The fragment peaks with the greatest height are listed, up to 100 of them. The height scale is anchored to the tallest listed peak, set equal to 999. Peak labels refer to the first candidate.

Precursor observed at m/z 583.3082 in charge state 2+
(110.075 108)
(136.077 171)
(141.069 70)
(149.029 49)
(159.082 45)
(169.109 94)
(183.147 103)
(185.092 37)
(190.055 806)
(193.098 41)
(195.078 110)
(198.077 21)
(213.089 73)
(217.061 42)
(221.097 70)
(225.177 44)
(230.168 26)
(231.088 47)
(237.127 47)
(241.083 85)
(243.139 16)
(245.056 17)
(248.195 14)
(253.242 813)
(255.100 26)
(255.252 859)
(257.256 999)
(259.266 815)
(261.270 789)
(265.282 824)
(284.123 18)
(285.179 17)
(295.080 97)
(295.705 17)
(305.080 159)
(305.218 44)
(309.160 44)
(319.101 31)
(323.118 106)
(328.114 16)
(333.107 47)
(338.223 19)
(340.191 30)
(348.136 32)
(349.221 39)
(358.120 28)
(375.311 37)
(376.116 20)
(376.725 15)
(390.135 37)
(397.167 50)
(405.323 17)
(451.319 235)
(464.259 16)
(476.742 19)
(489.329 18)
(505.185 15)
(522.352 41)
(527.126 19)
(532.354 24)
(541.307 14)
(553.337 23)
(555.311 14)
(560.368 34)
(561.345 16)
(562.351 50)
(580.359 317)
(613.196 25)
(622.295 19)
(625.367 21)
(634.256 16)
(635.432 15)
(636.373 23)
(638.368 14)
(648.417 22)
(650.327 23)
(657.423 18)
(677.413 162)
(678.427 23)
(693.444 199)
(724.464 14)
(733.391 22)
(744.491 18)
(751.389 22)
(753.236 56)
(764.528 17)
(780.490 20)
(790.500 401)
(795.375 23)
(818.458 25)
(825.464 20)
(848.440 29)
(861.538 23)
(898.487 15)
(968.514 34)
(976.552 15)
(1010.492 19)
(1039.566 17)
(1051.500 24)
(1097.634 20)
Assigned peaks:
190.055  b1
241.083  b2-CH4SO
284.123  internal-DAP
305.080  b2
376.116  b3
451.319  y1
562.351  y2-H2O
580.359  y2
693.444  y3
790.500  y4
861.538  y5
976.552  y6
Potential peptides:
- [Acetyl]-M[Oxidation]DAPLEK[TMTpro] - 99%
Formula: C44[13C]7H85N9[15N]2O17S
Bonds covered: 6 of 6
Measured neutral mass: 1164.602 Da

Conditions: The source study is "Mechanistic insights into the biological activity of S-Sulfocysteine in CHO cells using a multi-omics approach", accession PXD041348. Organism of origin: Cricetulus griseus. The protein sample was treated with trypsin for digestion. Which instrument? timsTOF Pro.